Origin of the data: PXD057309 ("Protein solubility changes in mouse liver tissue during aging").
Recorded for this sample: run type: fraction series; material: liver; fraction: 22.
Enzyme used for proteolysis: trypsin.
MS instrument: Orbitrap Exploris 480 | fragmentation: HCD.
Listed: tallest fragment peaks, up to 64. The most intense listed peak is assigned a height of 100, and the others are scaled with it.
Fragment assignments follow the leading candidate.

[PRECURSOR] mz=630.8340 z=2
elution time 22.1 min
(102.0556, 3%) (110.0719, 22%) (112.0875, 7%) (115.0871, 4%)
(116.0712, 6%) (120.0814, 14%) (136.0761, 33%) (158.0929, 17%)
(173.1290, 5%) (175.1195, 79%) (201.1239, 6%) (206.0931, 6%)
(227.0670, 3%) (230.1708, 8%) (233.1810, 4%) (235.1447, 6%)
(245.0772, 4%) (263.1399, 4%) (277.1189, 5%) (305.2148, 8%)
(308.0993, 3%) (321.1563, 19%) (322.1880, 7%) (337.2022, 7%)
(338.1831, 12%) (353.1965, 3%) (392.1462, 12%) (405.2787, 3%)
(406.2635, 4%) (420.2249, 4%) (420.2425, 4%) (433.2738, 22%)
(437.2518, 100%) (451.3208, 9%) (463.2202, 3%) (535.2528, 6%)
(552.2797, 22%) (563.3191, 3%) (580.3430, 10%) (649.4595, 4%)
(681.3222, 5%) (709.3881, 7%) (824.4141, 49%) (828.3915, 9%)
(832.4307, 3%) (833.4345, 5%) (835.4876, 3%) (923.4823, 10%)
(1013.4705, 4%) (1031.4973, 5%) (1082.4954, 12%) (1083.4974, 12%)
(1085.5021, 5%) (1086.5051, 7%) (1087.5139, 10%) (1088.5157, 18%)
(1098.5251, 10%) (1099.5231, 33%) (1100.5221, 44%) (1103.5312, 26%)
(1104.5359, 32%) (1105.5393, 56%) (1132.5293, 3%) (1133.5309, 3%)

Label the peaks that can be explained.
175.1195 y1+ +R, 338.1831 y2+ +Y, 437.2518 y3+ +V, 552.2797 y4+ +D, 681.3222 y5+ +E, 828.3915 y6+ +F, 433.2738 b1+ +(+304.21)-Q, 580.3430 b2+ +F, 709.3881 b3+ +E, 824.4141 b4+ +D, 923.4823 b5+ +V, 158.0929 y1-NH3+, 321.1563 y2-NH3+, 420.2249 y3-NH3+, 535.2528 y4-NH3+, 563.3191 b2-NH3+, 405.2787 a1+, 227.0670 ED-H2O internal, 235.1447 VY-CO internal, 245.0772 ED internal, 263.1399 VY internal, 277.1189 FE internal, 392.1462 FED internal, 102.0556 Imm-E, 112.0875 Imm-R-NH3, 120.0814 Imm-F, 136.0761 Imm-Y, 305.2148 whole tag

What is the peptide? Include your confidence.
  (+304.21)-QFEDVYR [0.99]

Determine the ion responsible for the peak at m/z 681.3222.
Ion y5+ is the peak at m/z 681.3222: the last 5 residues (EDVYR), charge 1+.